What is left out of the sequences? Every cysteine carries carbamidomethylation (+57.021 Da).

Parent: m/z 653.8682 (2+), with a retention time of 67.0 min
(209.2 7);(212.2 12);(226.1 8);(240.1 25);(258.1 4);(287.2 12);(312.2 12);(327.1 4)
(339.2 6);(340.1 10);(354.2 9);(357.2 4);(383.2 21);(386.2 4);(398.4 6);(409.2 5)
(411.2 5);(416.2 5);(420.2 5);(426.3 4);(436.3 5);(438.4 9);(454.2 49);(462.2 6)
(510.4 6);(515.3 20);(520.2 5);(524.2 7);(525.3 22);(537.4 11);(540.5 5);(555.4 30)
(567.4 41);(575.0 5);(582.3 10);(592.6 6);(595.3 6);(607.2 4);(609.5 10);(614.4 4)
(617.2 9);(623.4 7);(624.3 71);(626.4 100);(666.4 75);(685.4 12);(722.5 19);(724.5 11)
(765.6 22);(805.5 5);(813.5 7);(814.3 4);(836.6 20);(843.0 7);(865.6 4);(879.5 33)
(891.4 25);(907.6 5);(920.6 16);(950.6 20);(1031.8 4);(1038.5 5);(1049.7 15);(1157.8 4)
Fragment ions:
| m/z | ion |
|---|---|
| 312.2 | y(2) |
| 383.2 | y(3) |
| 454.2 | y(4) |
| 567.4 | y(5) |
| 666.4 | y(6) |
| 765.6 | y(7) |
| 879.5 | y(8) |
| 950.6 | y(9) |
| 1049.7 | y(10) |
| 258.1 | b(2) |
| 357.2 | b(3) |
| 436.3 | y(4)-H2O |
| 240.1 | b(2)-H2O |
| 339.2 | b(3)-H2O |
| 340.1 | b(3)-NH3 |
| 411.2 | b(4)-NH3 |
| 524.2 | b(5)-H2O |
| 623.4 | b(6)-H2O |
| 624.3 | b(6)-NH3 |
| 907.6 | b(9)-NH3 |
| 525.3 | y(10)++ or b(5)-NH3 |
Sequence: QEVANVVIAAHR 99%
Molecular formula: C56H95N19O17
Intensity explained: 49%
Cleavages seen: 9 of 11
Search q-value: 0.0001
Precursor neutral mass: 1305.722 Da

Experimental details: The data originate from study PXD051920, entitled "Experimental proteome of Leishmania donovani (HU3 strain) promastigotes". This one is from Leishmania donovani. Recorded for this sample: strain: HU3; material: promastigote cells; time: mid-logarithmic growth phase; medium: RPMI with 10% fetal bovine serum and hemin. The digestion used trypsin. Instrument | LTQ Orbitrap Velos. The fragment scans are low resolution (about ±0.5 m/z).